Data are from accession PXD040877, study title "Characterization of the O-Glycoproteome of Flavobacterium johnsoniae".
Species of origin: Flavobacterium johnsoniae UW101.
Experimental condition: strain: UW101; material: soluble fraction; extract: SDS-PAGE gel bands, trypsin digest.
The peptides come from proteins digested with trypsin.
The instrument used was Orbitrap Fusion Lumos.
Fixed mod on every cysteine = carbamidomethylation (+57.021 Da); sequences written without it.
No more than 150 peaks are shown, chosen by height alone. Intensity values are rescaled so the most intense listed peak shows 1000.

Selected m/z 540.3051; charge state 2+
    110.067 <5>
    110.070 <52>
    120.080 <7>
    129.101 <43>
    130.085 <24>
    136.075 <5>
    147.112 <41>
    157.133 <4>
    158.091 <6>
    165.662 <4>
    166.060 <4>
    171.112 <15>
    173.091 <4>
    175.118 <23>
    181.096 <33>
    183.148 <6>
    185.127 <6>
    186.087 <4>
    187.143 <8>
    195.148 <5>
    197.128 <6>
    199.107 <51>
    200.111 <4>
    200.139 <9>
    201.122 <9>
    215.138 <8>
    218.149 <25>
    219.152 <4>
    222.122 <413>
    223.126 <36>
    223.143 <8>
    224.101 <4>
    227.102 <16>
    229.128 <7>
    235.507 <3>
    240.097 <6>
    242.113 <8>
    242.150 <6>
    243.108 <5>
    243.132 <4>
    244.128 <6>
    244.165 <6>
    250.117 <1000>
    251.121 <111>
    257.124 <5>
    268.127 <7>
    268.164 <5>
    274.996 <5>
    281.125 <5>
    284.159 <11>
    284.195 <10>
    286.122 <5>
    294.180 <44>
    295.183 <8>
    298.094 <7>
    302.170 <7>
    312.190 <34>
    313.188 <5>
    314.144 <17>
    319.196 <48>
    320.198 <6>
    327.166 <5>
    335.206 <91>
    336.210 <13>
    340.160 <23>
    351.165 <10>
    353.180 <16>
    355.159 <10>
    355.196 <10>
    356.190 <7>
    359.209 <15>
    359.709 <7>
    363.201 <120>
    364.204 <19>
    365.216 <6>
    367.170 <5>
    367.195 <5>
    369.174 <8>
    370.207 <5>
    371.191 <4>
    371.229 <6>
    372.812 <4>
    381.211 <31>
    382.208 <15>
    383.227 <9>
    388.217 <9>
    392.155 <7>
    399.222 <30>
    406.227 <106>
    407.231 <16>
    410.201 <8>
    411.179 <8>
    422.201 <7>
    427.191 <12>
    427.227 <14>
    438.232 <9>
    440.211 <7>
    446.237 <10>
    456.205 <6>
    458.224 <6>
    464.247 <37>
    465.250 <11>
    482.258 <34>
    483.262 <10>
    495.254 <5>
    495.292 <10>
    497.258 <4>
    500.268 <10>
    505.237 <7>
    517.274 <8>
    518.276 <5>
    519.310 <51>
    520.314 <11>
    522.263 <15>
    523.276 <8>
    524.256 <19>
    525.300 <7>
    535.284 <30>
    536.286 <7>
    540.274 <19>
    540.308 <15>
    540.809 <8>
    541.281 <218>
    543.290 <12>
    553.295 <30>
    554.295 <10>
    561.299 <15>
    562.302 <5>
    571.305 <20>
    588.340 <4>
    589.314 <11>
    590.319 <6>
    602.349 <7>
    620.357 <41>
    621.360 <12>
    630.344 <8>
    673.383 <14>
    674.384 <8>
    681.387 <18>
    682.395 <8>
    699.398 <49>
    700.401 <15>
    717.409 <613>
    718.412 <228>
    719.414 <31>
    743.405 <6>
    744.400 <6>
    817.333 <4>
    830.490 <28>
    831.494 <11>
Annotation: y1 +K (147.112); y2 +F (294.180); y3 +S (381.211); b4 (371.191); b5 +S (458.224); b6 +I (571.305); b7 +K (699.398); y1-H2O (129.101); y1-NH3 (130.085); y3-H2O (363.201); b4-H2O (353.180); b5-H2O (440.211); b6-H2O (553.295); b7-H2O (681.387); p^2 (540.308); Imm-F (120.080); y2 13C (295.183); y3-H2O 13C (364.204); p^2 13C (540.809); b6-H2O 13C (554.295); b7-H2O 13C (682.395); b7 13C (700.401)
Interpretation: [Delta:H(2)C(2)]-VTSGSIKSFK
How sure: toss-up, 40%
Observed mass: 1078.596 Da